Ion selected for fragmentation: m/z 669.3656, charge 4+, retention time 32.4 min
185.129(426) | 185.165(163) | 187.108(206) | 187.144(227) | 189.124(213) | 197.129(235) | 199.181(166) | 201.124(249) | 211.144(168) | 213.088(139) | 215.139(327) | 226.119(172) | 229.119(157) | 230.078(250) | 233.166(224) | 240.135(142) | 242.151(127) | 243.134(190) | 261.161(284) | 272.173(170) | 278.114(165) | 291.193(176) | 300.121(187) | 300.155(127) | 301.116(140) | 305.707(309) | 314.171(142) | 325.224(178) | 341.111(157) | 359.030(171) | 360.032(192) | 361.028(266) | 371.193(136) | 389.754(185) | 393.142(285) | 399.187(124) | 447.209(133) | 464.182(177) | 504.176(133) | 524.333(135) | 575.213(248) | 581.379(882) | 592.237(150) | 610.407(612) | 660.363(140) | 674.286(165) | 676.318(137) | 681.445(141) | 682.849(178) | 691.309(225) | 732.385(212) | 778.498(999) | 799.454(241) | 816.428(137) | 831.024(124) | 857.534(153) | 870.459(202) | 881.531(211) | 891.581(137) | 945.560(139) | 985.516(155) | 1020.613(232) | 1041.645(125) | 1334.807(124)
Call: SDKGITNLHVPSDVIIDASMPPVIR
Chance of being right: 60%
Observed mass: 2673.433 Da
Fragment ions:
m/z 291.193: y5++
m/z 581.379: y5
m/z 682.849: b13++
m/z 732.385: b14++
m/z 799.454: y7
m/z 985.516: y9

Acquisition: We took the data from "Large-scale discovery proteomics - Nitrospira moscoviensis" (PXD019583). Species: Nitrospira moscoviensis. Sample conditions: strain: M-1; genome: NZ_CP011801.1; material: cells; medium: NOB mineral salts medium with nitrite; setting: membrane bioreactor, steady state; extract: membrane protein fraction (DDM solubilised). Digested with trypsin. The data come from Q Exactive.